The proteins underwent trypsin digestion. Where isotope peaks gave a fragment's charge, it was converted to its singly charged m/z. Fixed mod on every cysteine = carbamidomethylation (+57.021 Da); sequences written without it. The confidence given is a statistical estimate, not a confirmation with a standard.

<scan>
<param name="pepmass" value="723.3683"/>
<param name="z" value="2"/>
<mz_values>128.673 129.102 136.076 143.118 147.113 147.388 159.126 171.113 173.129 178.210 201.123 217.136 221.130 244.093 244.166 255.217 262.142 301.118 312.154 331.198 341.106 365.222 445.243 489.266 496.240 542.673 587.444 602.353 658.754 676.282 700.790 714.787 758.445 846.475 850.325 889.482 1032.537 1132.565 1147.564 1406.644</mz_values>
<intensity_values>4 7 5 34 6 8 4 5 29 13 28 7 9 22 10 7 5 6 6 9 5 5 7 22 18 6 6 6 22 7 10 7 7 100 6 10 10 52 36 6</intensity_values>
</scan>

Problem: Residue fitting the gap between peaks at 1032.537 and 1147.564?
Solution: The step is 115.027; aspartate (D) has residue mass 115.027 and matches it.

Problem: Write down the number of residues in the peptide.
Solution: 14 residues in total.

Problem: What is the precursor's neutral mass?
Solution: The m/z less the proton mass (1.00728), all multiplied by 2, is 1444.722 Da.

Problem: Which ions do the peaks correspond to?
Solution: 129.10 [y1-H2O], 143.12 [a2], 147.11 [y1], 171.11 [b2], 262.14 [y2], 489.27 [y5], 602.35 [y6], 846.48 [y8], 1032.54 [y10], 1147.56 [y11]

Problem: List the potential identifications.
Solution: GIQDGEPFLGAVDK [99%]

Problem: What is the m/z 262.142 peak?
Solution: Ion y2 is the peak at m/z 262.142: the last 2 residues (DK), charge 1+.

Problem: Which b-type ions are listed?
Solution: b2.

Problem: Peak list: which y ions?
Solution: y1, y2, y5, y6, y8, y10 and y11.